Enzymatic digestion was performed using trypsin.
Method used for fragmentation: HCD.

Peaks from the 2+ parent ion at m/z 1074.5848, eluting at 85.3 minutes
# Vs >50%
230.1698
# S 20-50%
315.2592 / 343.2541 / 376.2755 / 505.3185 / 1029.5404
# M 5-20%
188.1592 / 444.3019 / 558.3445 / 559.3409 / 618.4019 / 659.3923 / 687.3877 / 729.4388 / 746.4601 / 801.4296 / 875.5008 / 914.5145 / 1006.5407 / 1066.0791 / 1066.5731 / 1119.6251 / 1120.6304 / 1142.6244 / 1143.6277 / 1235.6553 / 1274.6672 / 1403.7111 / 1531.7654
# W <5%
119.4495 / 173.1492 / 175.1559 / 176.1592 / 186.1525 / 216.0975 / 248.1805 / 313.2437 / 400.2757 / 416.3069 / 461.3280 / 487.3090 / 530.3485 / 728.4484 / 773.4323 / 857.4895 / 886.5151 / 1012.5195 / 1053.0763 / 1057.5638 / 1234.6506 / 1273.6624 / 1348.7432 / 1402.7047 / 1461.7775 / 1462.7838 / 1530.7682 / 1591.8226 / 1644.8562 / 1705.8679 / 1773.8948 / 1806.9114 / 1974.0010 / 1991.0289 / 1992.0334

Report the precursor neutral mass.
Multiplying (m/z − 1.00728) by 2 gives a neutral mass of 2147.155 Da.

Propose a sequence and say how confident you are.
[+229.1629]-LTNENLDLMEQLEK[+229.1629]
Confidence: 0.99

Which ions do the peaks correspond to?
216.0975 → int. TN
230.1698 → whole tag
315.2592 → a_1
343.2541 → b_1
376.2755 → y_1
416.3069 → a_2
444.3019 → b_2
487.3090 → y_2-H2O
505.3185 → y_2
530.3485 → a_3
558.3445 → b_3
618.4019 → y_3
659.3923 → a_4
687.3877 → b_4
728.4484 → y_4-H2O
729.4388 → y_4-NH3
746.4601 → y_4
773.4323 → a_5
801.4296 → b_5
857.4895 → y_5-H2O
875.5008 → y_5
886.5151 → a_6
914.5145 → b_6
1006.5407 → y_6
1012.5195 → b_7-NH3
1029.5404 → b_7
1066.0791 → precursor-NH3++
1066.5731 → precursor-NH3++ isotope
1119.6251 → y_7
1120.6304 → y_7 isotope
1142.6244 → b_8
1143.6277 → b_8 isotope
1234.6506 → y_8
1235.6553 → y_8 isotope
1273.6624 → b_9
1274.6672 → b_9 isotope
1402.7047 → b_10
1461.7775 → y_10
1530.7682 → b_11

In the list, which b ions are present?
b1, b2, b3, b4, b5, b6, b7, b8, b9, b10 and b11.

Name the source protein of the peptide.
Unconventional myosin-Va (MYO5A, Q9Y4I1, Homo sapiens), residues 1408 to 1421; number of other genes with the same peptide: 1.

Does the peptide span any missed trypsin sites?
The peptide contains none.

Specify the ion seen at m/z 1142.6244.
The annotation at m/z 1142.6244 is b_8, which stands for the first 8 residues (LTNENLDL), charge 1+.